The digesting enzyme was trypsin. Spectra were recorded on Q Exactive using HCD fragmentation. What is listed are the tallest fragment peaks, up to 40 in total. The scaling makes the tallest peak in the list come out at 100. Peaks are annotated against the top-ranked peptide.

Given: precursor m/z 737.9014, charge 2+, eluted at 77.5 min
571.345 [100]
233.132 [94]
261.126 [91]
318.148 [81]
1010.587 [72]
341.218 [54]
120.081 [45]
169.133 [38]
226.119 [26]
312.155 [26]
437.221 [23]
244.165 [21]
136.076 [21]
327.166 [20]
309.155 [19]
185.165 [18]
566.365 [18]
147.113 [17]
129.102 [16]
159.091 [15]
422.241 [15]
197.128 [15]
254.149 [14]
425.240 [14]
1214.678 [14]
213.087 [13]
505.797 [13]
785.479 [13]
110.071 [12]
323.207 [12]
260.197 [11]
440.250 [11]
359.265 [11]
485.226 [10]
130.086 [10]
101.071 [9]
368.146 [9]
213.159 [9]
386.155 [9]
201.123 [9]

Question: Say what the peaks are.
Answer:
147.113  y1+ +K
260.197  y2+ +L
359.265  y3+ +V
571.345  y5+ +PD
785.479  y7+ +TI
1010.587  y9+ +PQ
505.797  y9++
1214.678  y11+ +GF
261.126  b2+ +M[+15.9949]I
318.148  b3+ +G
129.102  y1-H2O+
130.086  y1-NH3+
197.128  b2-CH4SO+
254.149  b3-CH4SO+
233.132  a2+
185.165  VL-CO internal
213.087  PD internal
213.159  VL internal
226.119  PQ internal
309.155  PQT-H2O internal
312.155  PDV internal
327.166  PQT internal
425.240  IPDV internal
440.250  PQTI internal
101.071  imm(Q)
120.081  imm(F)

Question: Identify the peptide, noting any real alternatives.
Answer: M[+15.9949]IGFPQTIPDVLK
Reliability: almost certain, 99%

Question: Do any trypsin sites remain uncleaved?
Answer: No missed cleavages.

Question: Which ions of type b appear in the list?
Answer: b2 and b3.

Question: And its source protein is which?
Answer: Ribosome-recycling factor, mitochondrial (mRRF1, Q8T0M6), residues 140 to 152.